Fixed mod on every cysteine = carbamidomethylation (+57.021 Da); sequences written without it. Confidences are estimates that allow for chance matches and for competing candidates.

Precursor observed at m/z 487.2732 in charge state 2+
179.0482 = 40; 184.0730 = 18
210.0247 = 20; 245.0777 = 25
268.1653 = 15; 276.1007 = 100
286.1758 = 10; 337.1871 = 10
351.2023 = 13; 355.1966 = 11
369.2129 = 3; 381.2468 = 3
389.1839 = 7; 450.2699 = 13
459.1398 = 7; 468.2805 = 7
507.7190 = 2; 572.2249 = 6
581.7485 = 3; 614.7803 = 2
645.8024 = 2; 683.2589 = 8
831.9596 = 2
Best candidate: VSVVSILPC, 0.98
PTMs: only the fixed ones | Cleavages seen: 4 of 8 | Observed mass: 972.532 Da | Specificity: one end was not made by the enzyme | Order not shown by the fragments: V1-V3, V4-I6
Annotation:
  179.0482 y1
  276.1007 y2
  389.1839 y3
  286.1758 b3
  268.1653 b3-H2O

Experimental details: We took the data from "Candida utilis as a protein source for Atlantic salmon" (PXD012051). Derived from Salmo salar. Sample details: material: blood plasma. For digestion, trypsin was used. Source instrument: Q Exactive.